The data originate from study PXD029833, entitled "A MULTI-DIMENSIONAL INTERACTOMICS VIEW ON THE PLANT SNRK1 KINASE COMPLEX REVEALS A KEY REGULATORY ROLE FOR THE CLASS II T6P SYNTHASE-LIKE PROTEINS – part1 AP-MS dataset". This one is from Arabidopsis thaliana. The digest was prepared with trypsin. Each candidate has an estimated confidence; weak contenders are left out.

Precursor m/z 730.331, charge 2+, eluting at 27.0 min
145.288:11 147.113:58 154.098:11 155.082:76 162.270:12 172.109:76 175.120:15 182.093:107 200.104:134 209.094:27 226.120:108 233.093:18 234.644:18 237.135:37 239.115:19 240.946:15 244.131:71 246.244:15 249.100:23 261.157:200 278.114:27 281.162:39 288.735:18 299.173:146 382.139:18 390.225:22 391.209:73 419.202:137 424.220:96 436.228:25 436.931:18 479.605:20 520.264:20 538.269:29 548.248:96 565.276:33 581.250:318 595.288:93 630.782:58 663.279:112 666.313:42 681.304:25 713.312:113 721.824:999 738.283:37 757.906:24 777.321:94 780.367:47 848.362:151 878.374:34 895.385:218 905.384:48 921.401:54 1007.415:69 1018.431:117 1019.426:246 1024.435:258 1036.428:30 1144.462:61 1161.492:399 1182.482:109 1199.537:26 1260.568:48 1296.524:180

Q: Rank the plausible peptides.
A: QAVHEDNAGNYNK
ID confidence: secure, 99%
Next best: none

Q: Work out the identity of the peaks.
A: 721.824: precursor-NH3^2+ | 1161.492: y10 | 581.250: y10^2+ | 1024.435: y9 | 1019.426: b10-NH3 | 895.385: y8 | 261.157: y2 | 1296.524: b12-NH3 | 848.362: b8-NH3 | 299.173: b3 | 419.202: b4-NH3 | 200.104: b2 | 1018.431: b10-H2O | 663.279: b6-NH3 | 1182.482: b11-NH3 | 182.093: b2-H2O | 548.248: b5-NH3 | 424.220: y3 | 777.321: b7-NH3 | 595.288: y5 | 172.109: a2 | 244.131: y2-NH3 | 1007.415: y9-NH3 | 1144.462: y10-NH3 | 147.113: y1 | 630.782: y11^2+ | 1260.568: y11 | 905.384: b9-NH3 | 780.367: y7 | 666.313: y6 | 281.162: b3-H2O | 237.135: internal-VH | 878.374: y8-NH3 | 565.276: b5 | 538.269: y4 | 278.114: internal-NY | 436.228: b4 | 382.139: internal-HED